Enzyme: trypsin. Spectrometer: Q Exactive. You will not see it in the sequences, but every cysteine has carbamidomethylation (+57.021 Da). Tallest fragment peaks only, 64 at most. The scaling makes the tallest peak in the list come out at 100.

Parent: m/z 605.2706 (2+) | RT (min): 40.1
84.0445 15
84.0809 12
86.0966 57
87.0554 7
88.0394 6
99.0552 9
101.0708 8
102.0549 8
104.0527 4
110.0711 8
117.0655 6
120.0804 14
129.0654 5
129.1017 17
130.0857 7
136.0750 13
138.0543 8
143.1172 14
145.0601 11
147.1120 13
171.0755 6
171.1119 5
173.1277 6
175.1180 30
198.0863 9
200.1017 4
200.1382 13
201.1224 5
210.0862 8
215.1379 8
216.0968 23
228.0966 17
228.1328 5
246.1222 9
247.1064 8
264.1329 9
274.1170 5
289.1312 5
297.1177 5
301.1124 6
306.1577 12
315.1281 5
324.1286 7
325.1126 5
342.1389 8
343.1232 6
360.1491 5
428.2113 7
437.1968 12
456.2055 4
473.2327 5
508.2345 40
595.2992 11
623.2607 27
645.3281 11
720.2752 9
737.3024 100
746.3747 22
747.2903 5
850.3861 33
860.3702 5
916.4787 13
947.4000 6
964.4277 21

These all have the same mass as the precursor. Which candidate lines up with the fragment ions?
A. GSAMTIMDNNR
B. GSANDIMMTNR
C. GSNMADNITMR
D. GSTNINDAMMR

D.

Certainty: almost certain
Explained peaks: [(175.1180, "y1"), (306.1577, "y2"), (437.1968, "y3"), (508.2345, "y4"), (623.2607, "y5"), (737.3024, "y6"), (850.3861, "y7"), (964.4277, "y8"), (145.0601, "b2"), (360.1491, "b4"), (473.2327, "b5"), (289.1312, "y2-17"), (720.2752, "y6-17"), (947.4000, "y8-17"), (228.0966, "b3-18"), (342.1389, "b4-18"), (343.1232, "b4-17"), (456.2055, "b5-17"), (117.0655, "a2"), (198.0863, "int TN-18"), (200.1382, "int NI-28"), (216.0968, "int TN"), (228.1328, "int NI"), (301.1124, "int NDA"), (86.0966, "immonium L/I"), (87.0554, "immonium N"), (88.0394, "immonium D"), (104.0527, "immonium M")]